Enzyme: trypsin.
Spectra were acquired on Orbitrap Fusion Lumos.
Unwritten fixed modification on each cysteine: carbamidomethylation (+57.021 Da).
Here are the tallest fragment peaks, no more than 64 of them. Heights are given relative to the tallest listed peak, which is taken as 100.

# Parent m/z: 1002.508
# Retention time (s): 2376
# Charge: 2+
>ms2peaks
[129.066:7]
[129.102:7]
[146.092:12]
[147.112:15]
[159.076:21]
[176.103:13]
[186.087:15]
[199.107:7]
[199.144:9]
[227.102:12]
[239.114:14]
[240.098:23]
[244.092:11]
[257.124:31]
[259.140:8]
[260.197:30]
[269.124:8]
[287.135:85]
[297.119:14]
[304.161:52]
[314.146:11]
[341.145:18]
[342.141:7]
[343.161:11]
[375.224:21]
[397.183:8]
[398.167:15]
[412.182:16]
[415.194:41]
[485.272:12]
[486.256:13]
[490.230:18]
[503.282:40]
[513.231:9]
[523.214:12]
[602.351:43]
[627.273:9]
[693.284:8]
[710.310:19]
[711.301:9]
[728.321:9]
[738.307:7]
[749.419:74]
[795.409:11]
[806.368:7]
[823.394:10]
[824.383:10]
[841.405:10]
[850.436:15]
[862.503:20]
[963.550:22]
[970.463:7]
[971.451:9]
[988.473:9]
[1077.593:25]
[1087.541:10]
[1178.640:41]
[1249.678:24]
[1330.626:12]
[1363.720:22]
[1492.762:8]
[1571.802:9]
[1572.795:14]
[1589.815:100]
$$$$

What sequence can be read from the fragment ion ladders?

Precursor (2+) at m/z 1002.508: neutral mass 2003.001 Da.

y fragments, read from the C-terminus, starting with one water and one proton (19.018):
y1 147.112: +128.094 = K
y2 260.197: +113.085 = L/I
y3 375.224: +115.027 = D
y4 503.282: +128.058 = Q
y5 602.351: +99.069 = V
y6 749.419: +147.068 = F
y7 862.503: +113.084 = L/I
y8 963.550: +101.047 = T
y9 1077.593: +114.043 = N
y10 1178.640: +101.047 = T
y11 1249.678: +71.038 = A
y12 1363.720: +114.042 = N
y13 1492.762: +129.042 = E
y14 1589.815: +97.053 = P
The last y ion falls 414.19 short of MH+, which corresponds to an unread stretch

Start at 1.007 (a proton) and follow the b series from the N-terminus:
b2 159.076: +158.069 = a gap consistent with A + S, or G + T
b3 287.135: +128.059 = Q
b4 415.194: +128.059 = Q

Putting the steps together: (158.069 Da)QQPENATNTLFVQDLK. This is not a full sequence. Any L could be I.

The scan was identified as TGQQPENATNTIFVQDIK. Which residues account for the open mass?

158.069 = TG (calculated 158.069)
The peptide's calculated mass is 2002.996 Da.

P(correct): 99%
Matched peaks:
mz,ion
129.102,y1-H2O
147.112,y1
159.076,b2
186.087,internal GQ
199.107,internal PE-CO
227.102,internal PE
244.092,internal EN
257.124,internal QQ
259.140,a3
260.197,y2
269.124,b3-H2O
287.135,b3
314.146,internal GQQ
341.145,internal PEN
343.161,internal VQD
375.224,y3
397.183,b4-H2O
398.167,b4-NH3
412.182,internal PENA
415.194,b4
485.272,y4-H2O
486.256,y4-NH3
490.230,internal FVQD
503.282,y4
513.231,internal PENAT
602.351,y5
627.273,internal PENATN
738.307,b7-NH3
749.419,y6
795.409,y14++
850.436,y15-H2O++
862.503,y7
963.550,y8
1077.593,y9
1178.640,y10
1249.678,y11
1363.720,y12
1492.762,y13
1571.802,y14-H2O
1572.795,y14-NH3
1589.815,y14